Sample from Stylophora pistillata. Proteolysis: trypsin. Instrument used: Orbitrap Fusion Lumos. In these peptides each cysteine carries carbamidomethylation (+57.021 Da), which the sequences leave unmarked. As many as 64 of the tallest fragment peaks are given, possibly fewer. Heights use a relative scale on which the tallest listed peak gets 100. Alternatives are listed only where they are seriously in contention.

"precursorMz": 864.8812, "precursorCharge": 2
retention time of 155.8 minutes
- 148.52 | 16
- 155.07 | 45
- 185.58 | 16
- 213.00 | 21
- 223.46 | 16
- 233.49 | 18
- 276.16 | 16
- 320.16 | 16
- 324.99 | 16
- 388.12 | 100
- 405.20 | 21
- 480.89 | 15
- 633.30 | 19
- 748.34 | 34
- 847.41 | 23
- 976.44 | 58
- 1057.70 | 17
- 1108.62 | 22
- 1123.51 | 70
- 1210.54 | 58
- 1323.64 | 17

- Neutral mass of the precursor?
  From (m/z − 1.00728) × 2 we get 1727.748 Da.

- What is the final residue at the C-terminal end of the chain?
  K (lysine).

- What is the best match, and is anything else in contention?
  - EEM(+15.99)LSFEVDEVEEK (secure, 99%)

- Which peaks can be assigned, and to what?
  y2 276.16, y3 405.20, y5 633.30, y6 748.34, y7 847.41, y8 976.44, y9 1123.51, y10 1210.54, y11 1323.64, b3-18 388.12

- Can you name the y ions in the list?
  y2, y3, y5, y6, y7, y8, y9, y10 and y11.

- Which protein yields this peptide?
  Uncharacterized protein (AWC38_SpisGene4534, A0A2B4SQ90), residues 96 to 109.

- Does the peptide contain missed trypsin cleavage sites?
  None.

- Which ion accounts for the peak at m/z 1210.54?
  The peak at m/z 1210.54 belongs to y10, i.e. the last 10 residues (SFEVDEVEEK), charge 1+.